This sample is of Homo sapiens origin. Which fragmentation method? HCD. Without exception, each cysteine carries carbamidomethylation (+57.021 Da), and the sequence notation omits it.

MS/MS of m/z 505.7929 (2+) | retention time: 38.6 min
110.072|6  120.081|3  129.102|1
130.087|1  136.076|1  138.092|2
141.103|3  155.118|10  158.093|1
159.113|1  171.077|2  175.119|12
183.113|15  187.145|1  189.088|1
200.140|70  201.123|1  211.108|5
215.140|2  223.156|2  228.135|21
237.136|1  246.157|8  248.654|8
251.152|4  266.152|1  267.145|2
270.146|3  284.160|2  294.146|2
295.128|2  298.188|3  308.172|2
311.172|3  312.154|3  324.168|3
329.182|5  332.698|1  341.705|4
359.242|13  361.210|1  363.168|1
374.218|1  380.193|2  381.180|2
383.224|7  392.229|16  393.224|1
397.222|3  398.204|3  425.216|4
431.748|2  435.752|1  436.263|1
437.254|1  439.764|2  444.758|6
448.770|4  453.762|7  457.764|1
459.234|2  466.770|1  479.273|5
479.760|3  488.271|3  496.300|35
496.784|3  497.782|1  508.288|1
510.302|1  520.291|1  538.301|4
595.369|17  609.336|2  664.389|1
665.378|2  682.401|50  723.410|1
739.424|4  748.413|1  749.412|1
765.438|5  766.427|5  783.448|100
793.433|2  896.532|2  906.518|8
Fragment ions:
110.072	immonium H
158.093	y(1)-17
171.077	internal-TS-18
175.119	y(1)
187.145	internal-LT-28
189.088	internal-TS
200.140	a(2)
211.108	b(2)-17
215.140	internal-LT
223.156	internal-HL-28
228.135	b(2)
237.136	internal-VH
246.157	y(2)
248.654	y(4)^2+
251.152	internal-HL
298.188	y(5)^2+
311.172	b(3)-18
312.154	b(3)-17
324.168	internal-SVH
329.182	b(3)
332.698	y(6)-18^2+
341.705	y(6)^2+
359.242	y(3)
392.229	y(7)^2+
398.204	b(4)-18
425.216	internal-TSVH
437.254	internal-SVHL
439.764	y(8)-18^2+
448.770	y(8)^2+
479.273	y(4)-17
496.300	y(4)
496.784	precursor-18^2+
595.369	y(5)
664.389	y(6)-18
665.378	y(6)-17
682.401	y(6)
766.427	y(7)-17
783.448	y(7)
896.532	y(8)
Putative peptide: NLTSVHLAR 99%
Calculated monoisotopic mass: 1009.5669 Da
Error: +4.3 ppm
Bond coverage: 8 of 8
Protein: STE20-related kinase adapter protein beta (STRADB, Q9C0K7)
Taxon: Homo sapiens
Neutral mass: 1009.571 Da